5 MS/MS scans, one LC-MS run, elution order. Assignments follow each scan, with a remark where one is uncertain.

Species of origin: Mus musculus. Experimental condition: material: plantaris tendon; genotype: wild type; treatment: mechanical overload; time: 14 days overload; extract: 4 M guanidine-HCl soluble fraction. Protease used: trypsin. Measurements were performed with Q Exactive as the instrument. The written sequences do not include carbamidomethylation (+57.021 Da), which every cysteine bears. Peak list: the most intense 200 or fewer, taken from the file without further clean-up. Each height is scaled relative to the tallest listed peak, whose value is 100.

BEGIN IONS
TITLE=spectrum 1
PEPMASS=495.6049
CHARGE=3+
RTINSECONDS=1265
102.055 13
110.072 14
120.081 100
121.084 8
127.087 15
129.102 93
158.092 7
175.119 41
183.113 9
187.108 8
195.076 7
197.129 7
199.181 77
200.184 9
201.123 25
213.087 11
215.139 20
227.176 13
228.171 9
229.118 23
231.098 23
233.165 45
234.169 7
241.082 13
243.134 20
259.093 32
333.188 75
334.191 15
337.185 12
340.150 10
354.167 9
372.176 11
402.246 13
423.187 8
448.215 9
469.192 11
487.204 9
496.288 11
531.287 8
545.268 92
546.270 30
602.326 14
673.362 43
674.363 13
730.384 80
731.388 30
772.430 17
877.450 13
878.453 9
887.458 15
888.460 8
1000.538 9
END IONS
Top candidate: IIEELDVKPDGTR
Confidence: very strong, 99%
Other candidates: n/a
Mass error: +3.1 ppm; Stretches of unproven order: G11-T12
Annotated peaks: y(1) = 175.12, y(3) = 333.19, y(4) = 448.22, y(5) = 545.27, y(6) = 673.36, y(6)++ = 337.19, y(7) = 772.43, y(8) = 887.46, y(9) = 1000.54, b(2) = 227.18, y(1)-NH3 = 158.09, a(2) = 199.18, internal IEE-H2O = 354.17, internal IEE = 372.18, internal EELD = 487.20, imm E = 102.06, a(2) isotope = 200.18, y(3) isotope = 334.19, y(5) isotope = 546.27, y(6) isotope = 674.36, y(8) isotope = 888.46

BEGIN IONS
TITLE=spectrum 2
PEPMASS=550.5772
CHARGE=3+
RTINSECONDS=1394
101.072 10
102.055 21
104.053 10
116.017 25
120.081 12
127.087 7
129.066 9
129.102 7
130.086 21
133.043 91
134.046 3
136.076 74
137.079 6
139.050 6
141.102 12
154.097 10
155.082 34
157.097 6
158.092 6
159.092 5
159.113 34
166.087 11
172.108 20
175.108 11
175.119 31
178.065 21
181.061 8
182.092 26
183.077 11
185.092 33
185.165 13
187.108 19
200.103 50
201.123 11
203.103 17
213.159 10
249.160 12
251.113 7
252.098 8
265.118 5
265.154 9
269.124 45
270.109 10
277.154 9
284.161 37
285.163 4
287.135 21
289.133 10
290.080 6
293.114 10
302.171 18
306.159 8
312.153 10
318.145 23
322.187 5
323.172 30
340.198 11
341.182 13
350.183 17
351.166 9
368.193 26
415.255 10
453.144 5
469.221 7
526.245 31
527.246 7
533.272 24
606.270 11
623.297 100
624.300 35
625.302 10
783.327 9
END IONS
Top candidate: TTVLYECCPGYMR
Confidence: very strong, 99%
Other candidates: n/a
Mass error: +3.0 ppm; Stretches of unproven order: Y5-C7
Annotated peaks: y(1) = 175.12, y(2) = 306.16, y(3) = 469.22, y(4) = 526.25, y(5) = 623.30, y(5)++ = 312.15, y(6) = 783.33, b(2) = 203.10, b(3) = 302.17, b(4) = 415.26, y(1)-NH3 = 158.09, y(2)-NH3 = 289.13, y(5)-NH3 = 606.27, b(2)-H2O = 185.09, b(3)-H2O = 284.16, a(2) = 175.11, internal PGY = 318.15, internal YEC = 453.14, imm E = 102.06, imm M = 104.05, imm C(cam) = 133.04, imm Y = 136.08, imm C(cam) isotope = 134.05, imm Y isotope = 137.08, b(3)-H2O isotope = 285.16, y(4) isotope = 527.25, y(5) isotope = 624.30, y(5) 2nd isotope = 625.30

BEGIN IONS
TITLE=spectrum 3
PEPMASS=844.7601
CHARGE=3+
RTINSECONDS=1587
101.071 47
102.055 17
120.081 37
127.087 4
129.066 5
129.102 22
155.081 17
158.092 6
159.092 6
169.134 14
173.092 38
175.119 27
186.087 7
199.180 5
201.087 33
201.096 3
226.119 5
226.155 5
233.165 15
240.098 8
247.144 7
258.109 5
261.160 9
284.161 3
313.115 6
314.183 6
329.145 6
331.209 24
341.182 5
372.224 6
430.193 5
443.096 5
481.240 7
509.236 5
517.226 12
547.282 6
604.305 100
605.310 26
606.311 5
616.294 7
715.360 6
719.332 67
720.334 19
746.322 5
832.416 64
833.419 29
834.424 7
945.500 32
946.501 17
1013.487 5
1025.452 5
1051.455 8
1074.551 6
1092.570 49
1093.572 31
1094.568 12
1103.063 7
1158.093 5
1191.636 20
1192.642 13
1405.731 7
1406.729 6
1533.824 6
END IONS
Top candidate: AEQGSGPVSGEKDVVFLIDGSEGVR
Confidence: very strong, 99%
Other candidates: n/a
Mass error: +3.2 ppm; Stretches of unproven order: A1-E2, G4-E11, D13-V14, S21-E22, G23-V24
Annotated peaks: y(1) = 175.12, y(3) = 331.21, y(5) = 547.28, y(6) = 604.31, y(7) = 719.33, y(8) = 832.42, y(9) = 945.50, y(10) = 1092.57, y(11) = 1191.64, y(13) = 1405.73, y(14) = 1533.82, b(2) = 201.09, b(3) = 329.15, y(1)-NH3 = 158.09, y(3)-NH3 = 314.18, y(10)-H2O = 1074.55, a(2) = 173.09, internal GP-CO = 127.09, internal GP = 155.08, internal QG = 186.09, internal FL-CO = 233.17, internal EQ-H2O = 240.10, internal VF = 247.14, internal EQ = 258.11, internal FL = 261.16, internal PVS = 284.16, internal SGPV = 341.18, internal GEKD = 430.19, imm Q = 101.07, imm E = 102.06, imm F = 120.08, y(6) isotope = 605.31, y(6) 2nd isotope = 606.31, y(7) isotope = 720.33, y(8) isotope = 833.42, y(8) 2nd isotope = 834.42, y(9) isotope = 946.50, y(10) isotope = 1093.57, y(10) 2nd isotope = 1094.57, y(11) isotope = 1192.64, y(13) isotope = 1406.73

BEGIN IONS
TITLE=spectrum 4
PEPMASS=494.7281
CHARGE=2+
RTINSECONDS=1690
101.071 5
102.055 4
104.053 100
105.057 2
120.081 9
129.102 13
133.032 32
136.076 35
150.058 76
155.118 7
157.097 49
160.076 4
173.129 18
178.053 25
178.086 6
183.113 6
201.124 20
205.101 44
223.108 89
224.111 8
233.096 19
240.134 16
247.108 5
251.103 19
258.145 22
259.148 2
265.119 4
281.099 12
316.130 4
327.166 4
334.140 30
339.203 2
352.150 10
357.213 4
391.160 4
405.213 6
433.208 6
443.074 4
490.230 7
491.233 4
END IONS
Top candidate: no peptide assigned

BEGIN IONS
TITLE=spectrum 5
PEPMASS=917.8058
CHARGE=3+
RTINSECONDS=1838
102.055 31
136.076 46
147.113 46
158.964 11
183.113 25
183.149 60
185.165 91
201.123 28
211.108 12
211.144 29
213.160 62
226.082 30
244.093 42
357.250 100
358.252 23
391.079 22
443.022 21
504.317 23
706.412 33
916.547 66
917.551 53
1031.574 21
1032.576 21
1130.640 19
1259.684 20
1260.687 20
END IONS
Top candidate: IVYTSADGTEINEVEVDPITTFPLK
Confidence: strong, 90%
Other candidates: n/a
Mass error: +1.9 ppm; Stretches of unproven order: I1-V2, Y3-V14, D17-I19, P23-L24
Annotated peaks: y(1) = 147.11, y(3) = 357.25, y(4) = 504.32, y(6) = 706.41, y(9) = 1031.57, y(10) = 1130.64, y(11) = 1259.68, b(2) = 213.16, a(2) = 185.17, internal PI-CO = 183.15, internal PI = 211.14, internal NE-H2O = 226.08, internal NE = 244.09, imm E = 102.06, imm Y = 136.08, y(3) isotope = 358.25, y(9) isotope = 1032.58, y(11) isotope = 1260.69